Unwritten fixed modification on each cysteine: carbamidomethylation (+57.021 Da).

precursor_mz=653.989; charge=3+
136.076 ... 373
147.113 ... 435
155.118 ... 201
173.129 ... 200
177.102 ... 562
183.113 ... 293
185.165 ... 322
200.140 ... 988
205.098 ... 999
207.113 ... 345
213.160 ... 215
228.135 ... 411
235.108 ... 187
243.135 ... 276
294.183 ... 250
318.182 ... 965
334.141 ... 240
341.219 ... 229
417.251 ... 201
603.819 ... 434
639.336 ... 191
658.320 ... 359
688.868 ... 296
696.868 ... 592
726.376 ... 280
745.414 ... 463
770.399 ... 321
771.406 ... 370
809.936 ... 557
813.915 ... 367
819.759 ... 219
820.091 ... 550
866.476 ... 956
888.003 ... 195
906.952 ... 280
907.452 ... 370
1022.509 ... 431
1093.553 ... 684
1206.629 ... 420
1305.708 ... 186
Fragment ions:
136.076	immonium Y
147.113	y(1)
177.102	a(2)
185.165	VL-CO internal
200.140	IN-CO internal
205.098	b(2)
207.113	SF-CO internal
213.160	VL internal
228.135	IN internal
235.108	SF internal
294.183	y(2)
334.141	b(3)
603.819	y(10)++
658.320	y(5)
696.868	y(12)++
770.399	y(13)++
771.406	y(6)
813.915	y(14)++
906.952	y(16)++
907.452	y(16)++ 13C
1022.509	y(8)
1093.553	y(9)
1206.629	y(10)
1305.708	y(11)
Assignment: FGESFSVLANHINSYFK
Confidence in the match: probable, 90%
Modified residues: none
Monoisotopic mass: 1958.9527 Da
Intensity explained: 63%
Backbone bonds with an ion: 13 of 16
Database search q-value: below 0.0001
Protein: Calcium-independent phospholipase A2-gamma (Pnpla8, Q8K1N1)
Taxon: Mus musculus
Order taken from the database: N10-H11, N13-Y15

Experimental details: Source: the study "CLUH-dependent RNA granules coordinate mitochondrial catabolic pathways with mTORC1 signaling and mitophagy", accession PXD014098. The origin of the sample is Mus musculus. Recorded for this sample: material: primary hepatocytes; genotype: liver-specific Cluh knockout. The proteins were cleaved with trypsin. The peptide ions were fragmented by HCD; the mass spectrometer was Q Exactive.